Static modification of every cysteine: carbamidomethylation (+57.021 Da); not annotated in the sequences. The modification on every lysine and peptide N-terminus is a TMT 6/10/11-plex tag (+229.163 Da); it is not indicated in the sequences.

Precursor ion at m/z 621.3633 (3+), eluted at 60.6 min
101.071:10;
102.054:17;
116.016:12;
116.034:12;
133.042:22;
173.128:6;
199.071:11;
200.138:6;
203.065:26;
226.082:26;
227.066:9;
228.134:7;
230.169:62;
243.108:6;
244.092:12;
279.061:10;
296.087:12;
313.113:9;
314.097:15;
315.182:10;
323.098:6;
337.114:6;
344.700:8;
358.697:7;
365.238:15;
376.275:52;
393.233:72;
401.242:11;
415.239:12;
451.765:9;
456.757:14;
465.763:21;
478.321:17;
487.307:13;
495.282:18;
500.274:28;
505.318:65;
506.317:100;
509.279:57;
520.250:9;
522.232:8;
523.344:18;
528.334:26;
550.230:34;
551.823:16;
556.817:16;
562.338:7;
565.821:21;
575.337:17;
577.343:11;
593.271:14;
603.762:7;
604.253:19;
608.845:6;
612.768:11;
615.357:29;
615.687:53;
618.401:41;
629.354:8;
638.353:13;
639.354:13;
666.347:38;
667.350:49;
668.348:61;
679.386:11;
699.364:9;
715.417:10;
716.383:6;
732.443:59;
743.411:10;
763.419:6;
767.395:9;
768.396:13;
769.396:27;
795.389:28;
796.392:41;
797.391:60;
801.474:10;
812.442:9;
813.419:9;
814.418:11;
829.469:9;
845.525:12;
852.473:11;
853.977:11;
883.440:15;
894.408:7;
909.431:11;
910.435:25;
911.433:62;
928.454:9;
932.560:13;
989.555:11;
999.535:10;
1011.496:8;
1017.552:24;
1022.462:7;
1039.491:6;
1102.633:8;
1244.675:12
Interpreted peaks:
ion	m/z
immonium E	102.054
intact tag	230.169
b3++	315.182
b4++	358.697
y1	376.275
b5++	415.239
b6-H2O++	456.757
b6++	465.763
y2-H2O	487.307
b7-H2O++	500.274
y2	505.318
b7++	509.279
b8-H2O++	556.817
b8++	565.821
y9-NH3++	608.845
precursor-H2O+++	615.357
precursor-NH3+++	615.687
y3	618.401
b3	629.354
b10++	679.386
b4-NH3	699.364
y4-NH3	715.417
b4	716.383
y4	732.443
a5	801.474
b5-NH3	812.442
b5	829.469
y5	845.525
y6	932.560
a7	989.555
b7-H2O	999.535
b7	1017.552
b9	1244.675
First choice: RNESLTSLNLEK, high, 99%
Modifications: only the fixed ones
Calculated mass: 1861.0675 Da
Precursor error: +0.3 ppm
Intensity explained: 37%
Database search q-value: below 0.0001
Protein: Protein FAM162A (FAM162A, A0ABI7YZA8)
Organism: Felis catus
Order not fixed by the main ion series: R1-E3

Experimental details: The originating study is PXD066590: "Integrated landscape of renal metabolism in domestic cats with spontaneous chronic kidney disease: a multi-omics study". The sample derives from Felis catus. Sample details: material: kidney cortex. Digestion of the proteins employed trypsin. Spectrometer: Orbitrap Fusion Lumos.